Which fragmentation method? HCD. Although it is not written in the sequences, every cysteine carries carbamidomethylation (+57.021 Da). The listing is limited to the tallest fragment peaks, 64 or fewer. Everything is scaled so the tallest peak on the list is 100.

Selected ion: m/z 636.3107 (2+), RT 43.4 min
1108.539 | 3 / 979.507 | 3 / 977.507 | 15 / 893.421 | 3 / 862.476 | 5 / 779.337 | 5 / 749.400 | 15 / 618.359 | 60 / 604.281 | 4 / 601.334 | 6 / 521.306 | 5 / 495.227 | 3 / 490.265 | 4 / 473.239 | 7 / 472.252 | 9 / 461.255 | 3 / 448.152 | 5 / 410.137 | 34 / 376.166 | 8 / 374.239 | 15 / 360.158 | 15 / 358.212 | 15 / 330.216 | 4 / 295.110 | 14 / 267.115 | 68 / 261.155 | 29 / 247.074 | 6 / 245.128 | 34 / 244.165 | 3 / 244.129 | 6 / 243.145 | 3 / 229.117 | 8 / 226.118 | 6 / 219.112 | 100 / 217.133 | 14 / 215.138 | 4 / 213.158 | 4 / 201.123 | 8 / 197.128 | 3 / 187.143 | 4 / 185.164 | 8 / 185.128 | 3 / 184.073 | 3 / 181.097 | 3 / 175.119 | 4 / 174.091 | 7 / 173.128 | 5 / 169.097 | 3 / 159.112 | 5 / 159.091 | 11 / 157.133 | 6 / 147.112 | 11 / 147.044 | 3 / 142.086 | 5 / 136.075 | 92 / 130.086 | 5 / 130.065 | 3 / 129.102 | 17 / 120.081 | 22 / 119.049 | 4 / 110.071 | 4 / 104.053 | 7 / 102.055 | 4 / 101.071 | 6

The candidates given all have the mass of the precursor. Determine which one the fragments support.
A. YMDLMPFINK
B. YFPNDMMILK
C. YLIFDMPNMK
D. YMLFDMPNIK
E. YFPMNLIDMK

The answer is A. Counting the matched b and y ions gives 11 for A, 2 for B, 2 for C, 5 for D and 2 for E.

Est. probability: 0.99
What each peak is: Imm-M = 104.053, Imm-F = 120.081, y1-H2O = 129.102, y1-NH3 = 130.086, Imm-Y = 136.075, y1 = 147.112, internal DL-CO = 201.123, internal PF-CO = 217.133, internal DL = 229.117, y2-H2O = 243.145, y2-NH3 = 244.129, internal PF = 245.128, internal MD = 247.074, y2 = 261.155, a2 = 267.115, b2 = 295.110, internal PFI = 358.212, internal MDL = 360.158, y3 = 374.239, internal MPF = 376.166, b3 = 410.137, internal PFIN = 472.252, y4 = 521.306, y5-NH3 = 601.334, y5 = 618.359, y6 = 749.400, y7 = 862.476, y8 = 977.507, y9 = 1108.539